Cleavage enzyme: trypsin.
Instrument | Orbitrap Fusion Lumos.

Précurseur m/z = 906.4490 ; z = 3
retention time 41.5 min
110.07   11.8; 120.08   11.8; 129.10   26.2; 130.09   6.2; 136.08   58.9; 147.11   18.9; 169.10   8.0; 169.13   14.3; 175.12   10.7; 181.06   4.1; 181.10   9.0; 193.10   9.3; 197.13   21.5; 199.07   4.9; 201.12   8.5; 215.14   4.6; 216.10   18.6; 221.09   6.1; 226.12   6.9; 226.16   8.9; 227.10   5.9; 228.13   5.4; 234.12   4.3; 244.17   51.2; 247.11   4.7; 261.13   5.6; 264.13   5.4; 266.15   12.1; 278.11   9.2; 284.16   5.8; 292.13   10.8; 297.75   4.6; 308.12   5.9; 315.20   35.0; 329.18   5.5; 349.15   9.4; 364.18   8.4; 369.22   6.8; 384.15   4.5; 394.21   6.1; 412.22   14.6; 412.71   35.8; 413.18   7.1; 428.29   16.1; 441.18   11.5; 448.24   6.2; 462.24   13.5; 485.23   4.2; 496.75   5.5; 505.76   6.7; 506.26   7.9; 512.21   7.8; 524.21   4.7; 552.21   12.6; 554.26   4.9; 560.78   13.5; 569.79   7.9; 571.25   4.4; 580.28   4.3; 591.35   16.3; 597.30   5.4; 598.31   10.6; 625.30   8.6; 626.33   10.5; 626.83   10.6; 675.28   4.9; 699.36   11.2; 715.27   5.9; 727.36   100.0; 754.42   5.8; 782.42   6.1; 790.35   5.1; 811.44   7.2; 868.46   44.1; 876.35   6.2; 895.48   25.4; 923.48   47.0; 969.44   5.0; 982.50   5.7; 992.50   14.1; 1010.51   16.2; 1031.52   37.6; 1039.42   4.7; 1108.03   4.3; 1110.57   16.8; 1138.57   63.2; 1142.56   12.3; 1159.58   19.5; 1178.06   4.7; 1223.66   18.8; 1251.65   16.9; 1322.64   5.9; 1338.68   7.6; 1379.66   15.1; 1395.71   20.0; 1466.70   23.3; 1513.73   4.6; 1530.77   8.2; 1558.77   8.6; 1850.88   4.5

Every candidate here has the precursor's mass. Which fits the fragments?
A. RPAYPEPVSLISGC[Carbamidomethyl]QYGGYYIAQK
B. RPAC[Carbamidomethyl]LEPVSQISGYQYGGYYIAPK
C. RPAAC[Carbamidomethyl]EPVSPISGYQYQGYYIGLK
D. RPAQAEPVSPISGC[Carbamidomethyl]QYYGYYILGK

B, i.e. RPAC[Carbamidomethyl]LEPVSQISGYQYGGYYIAPK. Matched b and y ions: 3 for A, 29 for B, 3 for C and 1 for D.

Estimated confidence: 99%
Annotated peaks:
y1-H2O 129.10
y1-NH3 130.09
imm. Y 136.08
y1 147.11
internal PA 169.10
internal PV-CO 169.13
internal GY-CO 193.10
internal PV 197.13
internal IS 201.12
internal SQ 216.10
internal GY 221.09
y2-H2O 226.16
internal EP 227.10
y2 244.17
internal YQ-CO 264.13
internal PVS-H2O 266.15
internal YGG 278.11
internal PVS 284.16
internal YQ 292.13
internal SGY 308.12
y3 315.20
internal SQI 329.18
internal GYQ 349.15
b6 2+ 364.18
internal GYY 384.15
internal PVSQ 412.22
b7 2+ 412.71
y4 428.29
internal YGGY 441.18
b8 2+ 462.24
b4 485.23
b9-H2O 2+ 496.75
b9 2+ 505.76
b9 2+ 13C 506.26
internal GYQY 512.21
b10-H2O 2+ 560.78
b10 2+ 569.79
y5 591.35
b5 598.31
b11 2+ 626.33
b11 2+ 13C 626.83
a6 699.36
b6 727.36
y6 754.42
y7 811.44
y8 868.46
a8 895.48
b8 923.48
b9-H2O 992.50
b9 1010.51
y9 1031.52
a10 1110.57
b10 1138.57
y10-NH3 1142.56
y10 1159.58
a11 1223.66
b11 1251.65
y11 1322.64
b12 1338.68
y12 1379.66
b13 1395.71
y13 1466.70
a14 1530.77
b14 1558.77